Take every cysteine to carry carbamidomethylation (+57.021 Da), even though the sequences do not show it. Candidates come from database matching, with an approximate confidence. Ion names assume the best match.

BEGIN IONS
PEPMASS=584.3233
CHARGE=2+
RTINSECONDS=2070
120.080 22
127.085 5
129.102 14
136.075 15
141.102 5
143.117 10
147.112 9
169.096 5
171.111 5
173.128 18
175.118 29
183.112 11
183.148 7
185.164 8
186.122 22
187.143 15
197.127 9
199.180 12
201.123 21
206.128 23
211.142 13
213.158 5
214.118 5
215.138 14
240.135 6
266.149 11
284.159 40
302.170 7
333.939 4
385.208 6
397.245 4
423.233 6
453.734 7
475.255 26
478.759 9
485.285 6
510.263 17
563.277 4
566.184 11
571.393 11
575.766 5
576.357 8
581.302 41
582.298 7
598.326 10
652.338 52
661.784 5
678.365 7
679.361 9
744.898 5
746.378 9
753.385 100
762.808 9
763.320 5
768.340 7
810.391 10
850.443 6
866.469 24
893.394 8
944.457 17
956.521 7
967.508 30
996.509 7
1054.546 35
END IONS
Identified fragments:
175.118	y1+ +R
423.233	y3+ +TF
510.263	y4+ +S
581.302	y5+ +A
652.338	y6+ +A
753.385	y7+ +T
866.469	y8+ +L
967.508	y9+ +T
1054.546	y10+ +S
201.123	b2+ +IS
302.170	b3+ +T
475.255	y9-H2O++
183.112	b2-H2O+
284.159	b3-H2O+
397.245	b4-H2O+
173.128	a2+
187.143	internal TL-CO
197.127	internal TL-H2O
215.138	internal TL
120.080	imm F
Call: ISTLTAASTFR (prob. 0.99)
PTMs: none; Calculated monoisotopic mass: 1166.6295 Da; Mass error: +2.1 ppm; Share of listed intensity explained: 58%; Bonds covered: 9 of 10; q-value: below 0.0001; Source protein: Kinesin motor domain-containing protein (klp-15, P91400); Location: 100-110; Species: Caenorhabditis elegans; Order taken from the database: T9-F10

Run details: Species sampled: Caenorhabditis elegans. The sample: material: embryos; treatment: heat stress (26 °C); extract: GFP-Trap immunoprecipitation. Digestion enzyme: trypsin. Spectra were recorded on Orbitrap Exploris 480 using HCD fragmentation.